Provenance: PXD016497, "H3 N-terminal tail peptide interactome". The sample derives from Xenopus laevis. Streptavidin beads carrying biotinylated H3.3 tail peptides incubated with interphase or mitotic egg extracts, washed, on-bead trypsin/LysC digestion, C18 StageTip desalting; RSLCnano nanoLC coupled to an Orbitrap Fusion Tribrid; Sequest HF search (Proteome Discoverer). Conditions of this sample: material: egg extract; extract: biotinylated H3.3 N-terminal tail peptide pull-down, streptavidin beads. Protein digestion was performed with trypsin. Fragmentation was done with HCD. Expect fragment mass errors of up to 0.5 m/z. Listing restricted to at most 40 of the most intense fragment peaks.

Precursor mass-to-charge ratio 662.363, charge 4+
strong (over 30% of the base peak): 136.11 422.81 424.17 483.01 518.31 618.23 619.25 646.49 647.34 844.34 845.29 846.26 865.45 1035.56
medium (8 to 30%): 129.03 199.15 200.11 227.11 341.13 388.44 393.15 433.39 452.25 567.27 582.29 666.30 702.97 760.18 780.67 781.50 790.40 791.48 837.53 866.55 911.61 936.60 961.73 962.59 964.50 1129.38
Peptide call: VLRPQVTAVAQQILGEVPEPQDMK
Confidence in the match: strong
Modified residues: none
Intensity explained: 61%
Backbone bonds with an ion: 10 of 23
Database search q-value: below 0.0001
Order taken from the database: V1-A8, G15-V17, P18-E19, P20-Q21, D22-K24
What each peak is: 393.15 y3; 618.23 y5; 844.34 y7; 422.81 y7 2+; 1129.38 y10; 865.45 b8; 433.39 b8 2+; 964.50 b9; 483.01 b9 2+; 1035.56 b10; 518.31 b10 2+; 582.29 b11 2+; 646.49 b12 2+; 702.97 b13 2+; 129.03 y1-H2O; 341.13 a3; 837.53 a8; 936.60 a9; 619.25 y5 13C; 845.29 y7 13C; 866.55 b8 13C